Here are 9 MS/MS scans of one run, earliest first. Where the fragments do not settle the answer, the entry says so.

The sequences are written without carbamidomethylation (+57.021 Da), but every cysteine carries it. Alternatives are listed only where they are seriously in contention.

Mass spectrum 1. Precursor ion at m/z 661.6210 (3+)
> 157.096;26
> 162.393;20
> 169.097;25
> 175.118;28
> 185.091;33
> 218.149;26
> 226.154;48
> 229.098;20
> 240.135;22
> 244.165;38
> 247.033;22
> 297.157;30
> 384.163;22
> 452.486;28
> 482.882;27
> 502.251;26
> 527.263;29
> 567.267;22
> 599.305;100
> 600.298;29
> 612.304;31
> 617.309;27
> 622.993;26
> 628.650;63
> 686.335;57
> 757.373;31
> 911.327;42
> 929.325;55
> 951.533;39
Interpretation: KS[+79.9663]SQDSDTPAQASPPEEK as its M+1 isotope (confidence 0.30); or KSSQDS[+79.9663]DTPAQASPPEEK as its M+1 isotope (confidence 0.30); or KSS[+79.9663]QDSDTPAQASPPEEK as its M+1 isotope (confidence 0.20); or KSSQDSDT[+79.9663]PAQASPPEEK as its M+1 isotope (confidence 0.10)
Same sequence; the site is what is uncertain.
Assigned peaks, assuming the first:
> 157.096;26 (unknown)
> 162.393;20 (unknown)
> 169.097;25 (unknown)
> 175.118;28 (unknown)
> 185.091;33 (unknown)
> 218.149;26 (unknown)
> 226.154;48 (unknown)
> 229.098;20 (unknown)
> 240.135;22 (unknown)
> 244.165;38 (unknown)
> 247.033;22 (unknown)
> 297.157;30 (int(PAQ))
> 384.163;22 (unknown)
> 452.486;28 (unknown)
> 482.882;27 (unknown)
> 502.251;26 (y4+)
> 527.263;29 (y10++)
> 567.267;22 (unknown)
> 599.305;100 (y5+)
> 600.298;29 (unknown)
> 612.304;31 (unknown)
> 617.309;27 (unknown)
> 622.993;26 (unknown)
> 628.650;63 (unknown)
> 686.335;57 (y6+)
> 757.373;31 (y7+)
> 911.327;42 (unknown)
> 929.325;55 (b8+)
> 951.533;39 (unknown)

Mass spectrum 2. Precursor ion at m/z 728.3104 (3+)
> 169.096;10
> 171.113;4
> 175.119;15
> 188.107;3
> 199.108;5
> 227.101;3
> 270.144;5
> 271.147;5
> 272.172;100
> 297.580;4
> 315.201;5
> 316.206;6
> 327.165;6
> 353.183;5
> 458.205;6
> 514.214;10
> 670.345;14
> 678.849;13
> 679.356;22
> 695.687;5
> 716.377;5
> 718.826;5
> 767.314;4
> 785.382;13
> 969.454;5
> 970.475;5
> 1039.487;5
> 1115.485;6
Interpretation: MPTQSDEEKS[+79.9663]PSPTAEDPR as its M+1 isotope (confidence 0.60); or MPTQSDEEKSPS[+79.9663]PTAEDPR as its M+1 isotope (confidence 0.15); or MPTQS[+79.9663]DEEKSPSPTAEDPR as its M+1 isotope (confidence 0.05)
Same sequence; the site is what is uncertain.
Assigned peaks, assuming the first:
> 169.096;10 (unknown)
> 171.113;4 (int(PT-CO))
> 175.119;15 (y1+)
> 188.107;3 (unknown)
> 199.108;5 (int(PT))
> 227.101;3 (unknown)
> 270.144;5 (int(PTA))
> 271.147;5 (unknown)
> 272.172;100 (y2+)
> 297.580;4 (unknown)
> 315.201;5 (unknown)
> 316.206;6 (unknown)
> 327.165;6 (int(PTQ))
> 353.183;5 (unknown)
> 458.205;6 (b4+)
> 514.214;10 (int(PTAED))
> 670.345;14 (unknown)
> 678.849;13 (unknown)
> 679.356;22 (unknown)
> 695.687;5 (unknown)
> 716.377;5 (unknown)
> 718.826;5 (unknown)
> 767.314;4 (unknown)
> 785.382;13 (y7+)
> 969.454;5 (y9+)
> 970.475;5 (unknown)
> 1039.487;5 (unknown)
> 1115.485;6 (unknown)

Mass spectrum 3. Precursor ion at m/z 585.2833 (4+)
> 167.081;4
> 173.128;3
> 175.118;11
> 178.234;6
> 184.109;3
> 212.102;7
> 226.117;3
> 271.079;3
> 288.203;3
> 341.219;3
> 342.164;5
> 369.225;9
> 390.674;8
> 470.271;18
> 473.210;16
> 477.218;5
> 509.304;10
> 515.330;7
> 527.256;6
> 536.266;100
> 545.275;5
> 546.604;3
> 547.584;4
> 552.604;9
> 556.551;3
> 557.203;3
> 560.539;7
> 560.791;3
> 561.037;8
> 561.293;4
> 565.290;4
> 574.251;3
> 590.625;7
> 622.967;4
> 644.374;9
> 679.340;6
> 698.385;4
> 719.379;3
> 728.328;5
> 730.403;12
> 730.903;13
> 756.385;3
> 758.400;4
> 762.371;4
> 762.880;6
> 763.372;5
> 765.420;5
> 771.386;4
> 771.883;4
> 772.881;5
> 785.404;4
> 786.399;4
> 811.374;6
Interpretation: RSGGDTHS[+79.9663]PPRGLGPSIDTPPR as its M+1 isotope (confidence 0.85); or RSGGDT[+79.9663]HSPPRGLGPSIDTPPR as its M+1 isotope (confidence 0.05)
Same sequence; the site is what is uncertain.
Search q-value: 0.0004
Assigned peaks, assuming the first:
> 167.081;4 (unknown)
> 173.128;3 (unknown)
> 175.118;11 (y1+)
> 178.234;6 (unknown)
> 184.109;3 (unknown)
> 212.102;7 (unknown)
> 226.117;3 (unknown)
> 271.079;3 (unknown)
> 288.203;3 (unknown)
> 341.219;3 (unknown)
> 342.164;5 (unknown)
> 369.225;9 (y3+)
> 390.674;8 (b8-H3PO4++)
> 470.271;18 (y4+)
> 473.210;16 (b5+)
> 477.218;5 (unknown)
> 509.304;10 (unknown)
> 515.330;7 (unknown)
> 527.256;6 (unknown)
> 536.266;100 (unknown)
> 545.275;5 (unknown)
> 546.604;3 (unknown)
> 547.584;4 (unknown)
> 552.604;9 (unknown)
> 556.551;3 (unknown)
> 557.203;3 (unknown)
> 560.539;7 (p-H3PO4++++)
> 560.791;3 (p-H3PO4++++ isotope)
> 561.037;8 (p-H3PO4++++ 2nd isotope)
> 561.293;4 (p-H3PO4++++ 3rd isotope)
> 565.290;4 (unknown)
> 574.251;3 (b6+)
> 590.625;7 (unknown)
> 622.967;4 (unknown)
> 644.374;9 (unknown)
> 679.340;6 (b14-H3PO4++)
> 698.385;4 (y6+)
> 719.379;3 (unknown)
> 728.328;5 (b14++)
> 730.403;12 (y14++)
> 730.903;13 (y14++ isotope)
> 756.385;3 (unknown)
> 758.400;4 (unknown)
> 762.371;4 (unknown)
> 762.880;6 (unknown)
> 763.372;5 (unknown)
> 765.420;5 (unknown)
> 771.386;4 (b16-H3PO4++)
> 771.883;4 (b16-H3PO4++ isotope)
> 772.881;5 (unknown)
> 785.404;4 (y7+)
> 786.399;4 (unknown)
> 811.374;6 (b16-H2O++)

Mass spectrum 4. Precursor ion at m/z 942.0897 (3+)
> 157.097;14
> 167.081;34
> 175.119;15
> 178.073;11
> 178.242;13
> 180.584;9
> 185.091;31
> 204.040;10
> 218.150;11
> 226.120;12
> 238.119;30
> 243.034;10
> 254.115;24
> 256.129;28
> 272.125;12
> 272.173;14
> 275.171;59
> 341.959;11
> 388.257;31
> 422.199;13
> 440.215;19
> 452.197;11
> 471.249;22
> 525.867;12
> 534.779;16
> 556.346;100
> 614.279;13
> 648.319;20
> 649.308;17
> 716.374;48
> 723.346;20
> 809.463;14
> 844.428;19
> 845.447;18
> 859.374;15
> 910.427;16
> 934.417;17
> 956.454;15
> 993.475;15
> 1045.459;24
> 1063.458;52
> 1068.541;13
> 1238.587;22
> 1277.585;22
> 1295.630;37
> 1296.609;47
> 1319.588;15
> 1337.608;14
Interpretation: SPSVSSSSSGAEPSALGGGGGS[+79.9663]PGACPALGAK (confidence 0.90)
Cleavage: one end was not made by the enzyme
Assigned peaks:
> 157.097;14 (a2+)
> 167.081;34 (b2-H2O+)
> 175.119;15 (unknown)
> 178.073;11 (unknown)
> 178.242;13 (unknown)
> 180.584;9 (unknown)
> 185.091;31 (b2+)
> 204.040;10 (unknown)
> 218.150;11 (y2+)
> 226.120;12 (int(PGA))
> 238.119;30 (int(PSA-H2O))
> 243.034;10 (unknown)
> 254.115;24 (b3-H2O+)
> 256.129;28 (int(PSA))
> 272.125;12 (b3+)
> 272.173;14 (unknown)
> 275.171;59 (y3+)
> 341.959;11 (unknown)
> 388.257;31 (y4+)
> 422.199;13 (unknown)
> 440.215;19 (b5-H2O+)
> 452.197;11 (unknown)
> 471.249;22 (y10++)
> 525.867;12 (unknown)
> 534.779;16 (unknown)
> 556.346;100 (y6+)
> 614.279;13 (b7-H2O+)
> 648.319;20 (y16-H3PO4++)
> 649.308;17 (unknown)
> 716.374;48 (y7+)
> 723.346;20 (unknown)
> 809.463;14 (unknown)
> 844.428;19 (y9+)
> 845.447;18 (unknown)
> 859.374;15 (unknown)
> 910.427;16 (unknown)
> 934.417;17 (b11+)
> 956.454;15 (unknown)
> 993.475;15 (unknown)
> 1045.459;24 (b12-H2O+)
> 1063.458;52 (b12+)
> 1068.541;13 (unknown)
> 1238.587;22 (y15-H3PO4+)
> 1277.585;22 (unknown)
> 1295.630;37 (y16-H3PO4+)
> 1296.609;47 (unknown)
> 1319.588;15 (unknown)
> 1337.608;14 (unknown)

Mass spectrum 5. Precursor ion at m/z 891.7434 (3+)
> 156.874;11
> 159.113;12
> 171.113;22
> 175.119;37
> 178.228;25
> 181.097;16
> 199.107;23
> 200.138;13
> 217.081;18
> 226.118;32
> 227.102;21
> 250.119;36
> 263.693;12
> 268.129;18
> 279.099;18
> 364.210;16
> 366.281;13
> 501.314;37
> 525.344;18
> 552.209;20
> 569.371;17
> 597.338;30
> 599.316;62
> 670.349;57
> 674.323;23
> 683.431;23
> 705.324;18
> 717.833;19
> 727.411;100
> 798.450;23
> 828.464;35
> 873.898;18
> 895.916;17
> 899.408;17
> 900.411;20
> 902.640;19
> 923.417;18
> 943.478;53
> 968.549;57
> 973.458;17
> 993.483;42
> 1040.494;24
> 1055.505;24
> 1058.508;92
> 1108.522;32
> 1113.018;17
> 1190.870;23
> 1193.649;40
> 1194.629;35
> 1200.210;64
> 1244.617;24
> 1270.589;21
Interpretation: T[+79.9663]QAQHSSPGEMASSPQGLDNPALLR as its M+1 isotope (confidence 0.55); or TQAQHSS[+79.9663]PGEMASSPQGLDNPALLR as its M+1 isotope (confidence 0.20); or TQAQHS[+79.9663]SPGEMASSPQGLDNPALLR as its M+1 isotope (confidence 0.10)
Same sequence; the site is what is uncertain.
Assigned peaks, assuming the first:
> 156.874;11 (unknown)
> 159.113;12 (unknown)
> 171.113;22 (unknown)
> 175.119;37 (y1+)
> 178.228;25 (unknown)
> 181.097;16 (unknown)
> 199.107;23 (unknown)
> 200.138;13 (unknown)
> 217.081;18 (unknown)
> 226.118;32 (unknown)
> 227.102;21 (unknown)
> 250.119;36 (unknown)
> 263.693;12 (unknown)
> 268.129;18 (unknown)
> 279.099;18 (unknown)
> 364.210;16 (unknown)
> 366.281;13 (unknown)
> 501.314;37 (unknown)
> 525.344;18 (unknown)
> 552.209;20 (b10++)
> 569.371;17 (y5+)
> 597.338;30 (y11++)
> 599.316;62 (unknown)
> 670.349;57 (unknown)
> 674.323;23 (unknown)
> 683.431;23 (y6+)
> 705.324;18 (unknown)
> 717.833;19 (unknown)
> 727.411;100 (unknown)
> 798.450;23 (y7+)
> 828.464;35 (unknown)
> 873.898;18 (unknown)
> 895.916;17 (unknown)
> 899.408;17 (unknown)
> 900.411;20 (unknown)
> 902.640;19 (unknown)
> 923.417;18 (unknown)
> 943.478;53 (unknown)
> 968.549;57 (y9+)
> 973.458;17 (unknown)
> 993.483;42 (unknown)
> 1040.494;24 (unknown)
> 1055.505;24 (unknown)
> 1058.508;92 (unknown)
> 1108.522;32 (unknown)
> 1113.018;17 (unknown)
> 1190.870;23 (unknown)
> 1193.649;40 (y11+)
> 1194.629;35 (unknown)
> 1200.210;64 (unknown)
> 1244.617;24 (unknown)
> 1270.589;21 (unknown)

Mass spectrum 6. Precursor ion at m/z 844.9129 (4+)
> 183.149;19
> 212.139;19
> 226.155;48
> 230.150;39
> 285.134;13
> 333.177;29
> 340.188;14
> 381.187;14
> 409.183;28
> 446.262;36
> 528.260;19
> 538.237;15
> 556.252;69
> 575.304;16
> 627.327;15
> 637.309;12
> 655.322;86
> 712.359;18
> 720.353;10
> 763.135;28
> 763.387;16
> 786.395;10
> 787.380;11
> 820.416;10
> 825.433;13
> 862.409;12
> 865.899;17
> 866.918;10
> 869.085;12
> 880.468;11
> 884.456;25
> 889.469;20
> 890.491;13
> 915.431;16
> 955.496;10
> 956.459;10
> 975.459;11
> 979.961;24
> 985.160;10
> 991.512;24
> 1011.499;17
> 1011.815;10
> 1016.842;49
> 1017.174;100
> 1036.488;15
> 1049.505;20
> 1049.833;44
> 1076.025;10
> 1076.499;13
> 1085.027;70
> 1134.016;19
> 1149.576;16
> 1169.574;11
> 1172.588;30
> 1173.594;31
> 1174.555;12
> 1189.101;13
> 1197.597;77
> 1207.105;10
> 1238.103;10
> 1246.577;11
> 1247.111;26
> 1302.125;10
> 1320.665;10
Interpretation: TKPSSHFVPKPIEVCMYREPS[+79.9663]LHEIGEK as its M+1 isotope (confidence 0.98)
Assigned peaks:
> 183.149;19 (unknown)
> 212.139;19 (b2-H2O+)
> 226.155;48 (unknown)
> 230.150;39 (b2+)
> 285.134;13 (unknown)
> 333.177;29 (y3+)
> 340.188;14 (int(PIE))
> 381.187;14 (unknown)
> 409.183;28 (int(PSSH))
> 446.262;36 (y4+)
> 528.260;19 (unknown)
> 538.237;15 (unknown)
> 556.252;69 (int(PSSHF))
> 575.304;16 (y5+)
> 627.327;15 (unknown)
> 637.309;12 (unknown)
> 655.322;86 (int(PSSHFV))
> 712.359;18 (y6+)
> 720.353;10 (unknown)
> 763.135;28 (unknown)
> 763.387;16 (unknown)
> 786.395;10 (unknown)
> 787.380;11 (y26++++)
> 820.416;10 (unknown)
> 825.433;13 (y7+)
> 862.409;12 (unknown)
> 865.899;17 (y14-H3PO4++)
> 866.918;10 (unknown)
> 869.085;12 (unknown)
> 880.468;11 (unknown)
> 884.456;25 (b8+)
> 889.469;20 (unknown)
> 890.491;13 (unknown)
> 915.431;16 (y15-H3PO4++)
> 955.496;10 (unknown)
> 956.459;10 (unknown)
> 975.459;11 (unknown)
> 979.961;24 (y16-H3PO4++)
> 985.160;10 (unknown)
> 991.512;24 (y9-H3PO4+)
> 1011.499;17 (unknown)
> 1011.815;10 (unknown)
> 1016.842;49 (unknown)
> 1017.174;100 (unknown)
> 1036.488;15 (y17-H3PO4++)
> 1049.505;20 (y26+++)
> 1049.833;44 (y26+++ isotope)
> 1076.025;10 (unknown)
> 1076.499;13 (y17-H2O++)
> 1085.027;70 (y18-H3PO4++)
> 1134.016;19 (y18++)
> 1149.576;16 (unknown)
> 1169.574;11 (unknown)
> 1172.588;30 (unknown)
> 1173.594;31 (unknown)
> 1174.555;12 (unknown)
> 1189.101;13 (unknown)
> 1197.597;77 (y20-H3PO4++)
> 1207.105;10 (unknown)
> 1238.103;10 (unknown)
> 1246.577;11 (y20++)
> 1247.111;26 (y21-H3PO4++)
> 1302.125;10 (unknown)
> 1320.665;10 (y22-H3PO4++)

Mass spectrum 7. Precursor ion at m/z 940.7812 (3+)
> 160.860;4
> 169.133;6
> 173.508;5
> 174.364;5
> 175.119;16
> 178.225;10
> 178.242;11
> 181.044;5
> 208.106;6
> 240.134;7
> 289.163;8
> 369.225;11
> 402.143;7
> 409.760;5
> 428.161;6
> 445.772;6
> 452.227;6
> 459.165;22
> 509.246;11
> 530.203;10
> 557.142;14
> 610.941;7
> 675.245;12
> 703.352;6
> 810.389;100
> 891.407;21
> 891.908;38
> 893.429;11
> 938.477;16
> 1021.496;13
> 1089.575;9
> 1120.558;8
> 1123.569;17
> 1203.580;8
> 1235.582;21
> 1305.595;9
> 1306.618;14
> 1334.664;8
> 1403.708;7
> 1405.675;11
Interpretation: GHS[+79.9663]AEIPVGQSGTLAVDVQMQNMTLR as its M+1 isotope (confidence 0.85)
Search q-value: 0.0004
Assigned peaks:
> 160.860;4 (unknown)
> 169.133;6 (unknown)
> 173.508;5 (unknown)
> 174.364;5 (unknown)
> 175.119;16 (y1+)
> 178.225;10 (unknown)
> 178.242;11 (unknown)
> 181.044;5 (unknown)
> 208.106;6 (unknown)
> 240.134;7 (unknown)
> 289.163;8 (unknown)
> 369.225;11 (unknown)
> 402.143;7 (unknown)
> 409.760;5 (unknown)
> 428.161;6 (unknown)
> 445.772;6 (unknown)
> 452.227;6 (unknown)
> 459.165;22 (unknown)
> 509.246;11 (unknown)
> 530.203;10 (unknown)
> 557.142;14 (unknown)
> 610.941;7 (unknown)
> 675.245;12 (b6+)
> 703.352;6 (y12++)
> 810.389;100 (unknown)
> 891.407;21 (b18-NH3++)
> 891.908;38 (b18-NH3++ isotope)
> 893.429;11 (y7+)
> 938.477;16 (unknown)
> 1021.496;13 (y8+)
> 1089.575;9 (unknown)
> 1120.558;8 (y9+)
> 1123.569;17 (unknown)
> 1203.580;8 (b13-H3PO4+)
> 1235.582;21 (y10+)
> 1305.595;9 (unknown)
> 1306.618;14 (unknown)
> 1334.664;8 (y11+)
> 1403.708;7 (unknown)
> 1405.675;11 (y12+)

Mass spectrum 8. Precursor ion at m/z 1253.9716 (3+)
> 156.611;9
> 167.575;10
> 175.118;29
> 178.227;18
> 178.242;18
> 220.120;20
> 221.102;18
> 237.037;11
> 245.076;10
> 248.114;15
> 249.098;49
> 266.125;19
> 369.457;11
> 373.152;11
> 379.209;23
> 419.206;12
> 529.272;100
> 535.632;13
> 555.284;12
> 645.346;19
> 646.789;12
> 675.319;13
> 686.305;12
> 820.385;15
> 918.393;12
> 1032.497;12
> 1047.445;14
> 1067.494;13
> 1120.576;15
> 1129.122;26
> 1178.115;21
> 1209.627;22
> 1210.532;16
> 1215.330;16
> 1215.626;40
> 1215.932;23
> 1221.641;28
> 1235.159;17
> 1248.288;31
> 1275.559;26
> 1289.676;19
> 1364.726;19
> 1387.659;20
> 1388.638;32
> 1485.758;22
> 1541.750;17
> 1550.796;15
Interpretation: QHLGQQGADEEVIPVTQETVVLPIPVRDT[+79.9663]PQER as its M+1 isotope (confidence 0.30); or QHLGQQGADEEVIPVTQ[+0.9840]ETVVLPIPVRDT[+79.9663]PQER (confidence 0.15)
The 1 Da shift has two readings: isotope or deamidation.
Assigned peaks, assuming the first:
> 156.611;9 (unknown)
> 167.575;10 (unknown)
> 175.118;29 (y1+)
> 178.227;18 (unknown)
> 178.242;18 (unknown)
> 220.120;20 (unknown)
> 221.102;18 (unknown)
> 237.037;11 (unknown)
> 245.076;10 (int(DE))
> 248.114;15 (b2-H2O+)
> 249.098;49 (b2-NH3+)
> 266.125;19 (b2+)
> 369.457;11 (unknown)
> 373.152;11 (unknown)
> 379.209;23 (b3+)
> 419.206;12 (b4-NH3+)
> 529.272;100 (y4+)
> 535.632;13 (unknown)
> 555.284;12 (unknown)
> 645.346;19 (y11-H3PO4++)
> 646.789;12 (b12++)
> 675.319;13 (b6-NH3+)
> 686.305;12 (unknown)
> 820.385;15 (unknown)
> 918.393;12 (b9-NH3+)
> 1032.497;12 (unknown)
> 1047.445;14 (b10-NH3+)
> 1067.494;13 (unknown)
> 1120.576;15 (y19-NH3++)
> 1129.122;26 (unknown)
> 1178.115;21 (b22-NH3++)
> 1209.627;22 (unknown)
> 1210.532;16 (unknown)
> 1215.330;16 (unknown)
> 1215.626;40 (unknown)
> 1215.932;23 (unknown)
> 1221.641;28 (unknown)
> 1235.159;17 (b23++)
> 1248.288;31 (unknown)
> 1275.559;26 (b12-NH3+)
> 1289.676;19 (y11-H3PO4+)
> 1364.726;19 (unknown)
> 1387.659;20 (y11+)
> 1388.638;32 (b13-NH3+)
> 1485.758;22 (unknown)
> 1541.750;17 (unknown)
> 1550.796;15 (unknown)

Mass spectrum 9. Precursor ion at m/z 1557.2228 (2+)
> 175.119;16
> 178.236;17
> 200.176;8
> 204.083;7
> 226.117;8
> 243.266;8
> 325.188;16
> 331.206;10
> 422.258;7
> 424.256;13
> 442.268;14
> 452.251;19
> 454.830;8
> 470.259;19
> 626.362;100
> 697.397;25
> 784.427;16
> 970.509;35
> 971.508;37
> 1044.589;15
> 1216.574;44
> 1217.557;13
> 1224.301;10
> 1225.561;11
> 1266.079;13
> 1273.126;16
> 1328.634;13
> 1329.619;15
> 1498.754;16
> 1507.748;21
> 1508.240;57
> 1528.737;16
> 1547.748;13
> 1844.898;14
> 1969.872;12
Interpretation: ELAGVLPQ[+0.9840]VHGS[+79.9663]WESLNEDWSAPPASVR as its M+1 isotope (confidence 0.50); or ELAGVLPQVHGS[+79.9663]WESLNEDWSAPPASVR as its M+2 isotope (confidence 0.30); or ELAGVLPQVHGS[+79.9663]WESLN[+0.9840]EDWSAPPASVR as its M+1 isotope (confidence 0.05)
The 1 Da shift has two readings: isotope or deamidation.
Assigned peaks, assuming the first:
> 175.119;16 (y1+)
> 178.236;17 (unknown)
> 200.176;8 (unknown)
> 204.083;7 (unknown)
> 226.117;8 (unknown)
> 243.266;8 (unknown)
> 325.188;16 (unknown)
> 331.206;10 (unknown)
> 422.258;7 (unknown)
> 424.256;13 (unknown)
> 442.268;14 (a5+)
> 452.251;19 (b5-H2O+)
> 454.830;8 (unknown)
> 470.259;19 (b5+)
> 626.362;100 (y6+)
> 697.397;25 (y7+)
> 784.427;16 (y8+)
> 970.509;35 (y9+)
> 971.508;37 (y9+ isotope)
> 1044.589;15 (unknown)
> 1216.574;44 (y22-H3PO4++)
> 1217.557;13 (unknown)
> 1224.301;10 (unknown)
> 1225.561;11 (unknown)
> 1266.079;13 (unknown)
> 1273.126;16 (unknown)
> 1328.634;13 (y12+)
> 1329.619;15 (unknown)
> 1498.754;16 (unknown)
> 1507.748;21 (p-H3PO4++)
> 1508.240;57 (p-H3PO4++ isotope)
> 1528.737;16 (y14+)
> 1547.748;13 (unknown)
> 1844.898;14 (unknown)
> 1969.872;12 (unknown)

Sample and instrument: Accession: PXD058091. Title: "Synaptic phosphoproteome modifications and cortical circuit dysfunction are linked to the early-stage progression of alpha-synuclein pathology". Source species: Mus musculus. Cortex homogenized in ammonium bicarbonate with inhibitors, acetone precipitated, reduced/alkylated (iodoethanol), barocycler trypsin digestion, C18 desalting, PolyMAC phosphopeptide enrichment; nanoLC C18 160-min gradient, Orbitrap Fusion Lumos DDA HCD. Conditions of this sample: strain: C57; material: sensorimotor cortex homogenate; treatment: alpha-synuclein preformed fibrils; time: 3 months post-injection; extract: phosphopeptide enrichment (PolyMAC). Proteins were proteolysed with trypsin. The spectra come from Orbitrap Fusion Lumos, and fragmentation was by HCD.